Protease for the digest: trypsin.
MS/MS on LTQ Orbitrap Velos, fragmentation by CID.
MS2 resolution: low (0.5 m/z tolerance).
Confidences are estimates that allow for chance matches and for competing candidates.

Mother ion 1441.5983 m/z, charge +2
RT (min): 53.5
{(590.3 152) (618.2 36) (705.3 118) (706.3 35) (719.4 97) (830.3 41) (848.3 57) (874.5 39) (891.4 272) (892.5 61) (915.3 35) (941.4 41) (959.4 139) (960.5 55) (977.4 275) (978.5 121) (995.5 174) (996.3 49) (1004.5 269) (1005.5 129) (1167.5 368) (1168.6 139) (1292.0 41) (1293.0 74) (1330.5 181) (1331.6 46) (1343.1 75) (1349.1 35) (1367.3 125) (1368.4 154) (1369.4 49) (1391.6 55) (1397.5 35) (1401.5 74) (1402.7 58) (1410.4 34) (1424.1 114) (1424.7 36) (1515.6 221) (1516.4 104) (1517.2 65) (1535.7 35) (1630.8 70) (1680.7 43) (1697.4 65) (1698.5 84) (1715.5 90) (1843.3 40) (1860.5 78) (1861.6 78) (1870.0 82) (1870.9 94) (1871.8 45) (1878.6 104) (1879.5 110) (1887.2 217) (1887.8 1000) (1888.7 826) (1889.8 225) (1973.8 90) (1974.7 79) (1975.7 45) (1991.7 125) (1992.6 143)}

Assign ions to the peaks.
  590.3 y5
  705.3 y6 +D
  891.4 y7 +W
  1004.5 y8 +L
  1167.5 y9 +Y
  1330.5 y10 +Y
  1401.5 y11 +A
  1515.6 y12 +N
  1630.8 y13 +D
  1887.8 y15 +PC[+57.0215]
  1292.0 y21++
  848.3 b8
  995.5 b9 +F
  1367.3 b12 +PC[+57.0215]D
  1715.5 b15 +NAY
  1878.6 b16 +Y
  1991.7 b17 +L
  830.3 b8-H2O
  977.4 b9-H2O
  1697.4 b15-H2O
  1698.5 b15-NH3
  1860.5 b16-H2O
  1973.8 b17-H2O
  706.3 y6 isotope
  892.5 y7 isotope
  978.5 b9-H2O isotope
  996.3 b9 isotope
  1005.5 y8 isotope
  1168.6 y9 isotope
  1331.6 y10 isotope
  1402.7 y11 isotope
  1516.4 y12 isotope
  1879.5 b16 isotope
  1888.7 y15 isotope
  1992.6 b17 isotope

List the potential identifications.
- TPTSGC[+57.0215]DEFPC[+57.0215]DNAYYLWDDVQTK, probability 99%

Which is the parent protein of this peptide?
DNase1 protein (BN1708_009631, A0A0G4KJ10), residues 120 to 143.

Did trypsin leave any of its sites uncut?
Missed sites: 0.

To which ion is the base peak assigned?
mz=1887.8; ion=y15; description=the last 15 residues (PCDNAYYLWDDVQTK), charge 1+